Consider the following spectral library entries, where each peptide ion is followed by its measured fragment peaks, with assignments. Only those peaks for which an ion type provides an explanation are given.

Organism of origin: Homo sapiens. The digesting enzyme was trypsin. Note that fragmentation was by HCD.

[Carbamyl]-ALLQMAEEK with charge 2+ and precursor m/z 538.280
115.051 247 b1+
129.103 143 y1-H2O+
130.087 97 y1-NH3+
147.113 220 y1+
200.140 250 a2+
228.135 999 b2+
258.146 166 y2-H2O+
276.155 250 y2+
330.130 37 internal-AEE
331.145 24 internal-QMA
332.127 46 internal-MAE
341.219 144 b3+
355.233 34 internal-LLQ
387.187 131 y3-H2O+
405.198 117 y3+
476.236 287 y4+
607.277 399 y5+
717.321 195 y6-H2O+
718.308 388 y6-NH3+
735.335 450 y6+
848.420 475 y7+
961.497 133 y8+
ID confidence: confident, 99%

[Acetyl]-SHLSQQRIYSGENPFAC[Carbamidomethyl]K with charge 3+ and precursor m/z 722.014
217.134 108 internal-PF-CO
223.155 67 internal-HL-CO
239.114 78 a2+
245.129 79 internal-PF
249.098 429 b2-H2O+
251.150 89 internal-HL
267.109 999 b2+
289.131 100 y2-H2O+
290.116 70 y2-NH3+
307.143 547 y2+
316.165 69 internal-PFA
352.198 107 a3+
378.181 260 y3+
380.192 395 b3+
440.227 212 b7++
449.215 35 b4-H2O+
467.222 116 b4+
496.770 122 b8++
525.252 29 y4+
577.275 29 b5-H2O+
578.295 73 b9++
621.812 77 b10++
622.303 387 y5+
641.322 60 b11-H2O++
679.001 266 y17+++
706.342 83 b12-NH3++
714.846 94 b12++
715.347 107 b12++ 13C
716.009 90 prec-H2O+++
716.345 216 prec-NH3+++
736.349 116 y6+
762.865 30 b13-H2O++
763.367 109 b13-NH3++
771.869 474 b13++
785.382 52 y13++
820.393 88 b14++
840.400 27 y14-H2O++
840.890 63 y14-NH3++
849.407 102 y14++
849.912 137 y14++ 13C
884.922 28 b15-H2O++
892.923 870 y15++
920.448 27 b16-H2O++
922.414 113 y8+
940.955 36 y16-NH3++
949.466 630 y16++
992.521 29 b8+
1009.440 197 y9+
1155.585 77 b9+
1172.509 138 y10+
1285.581 28 y11+
1286.580 30 y11+ 13C
1428.700 66 b12+
1542.748 108 b13+
ID confidence: confident, 99%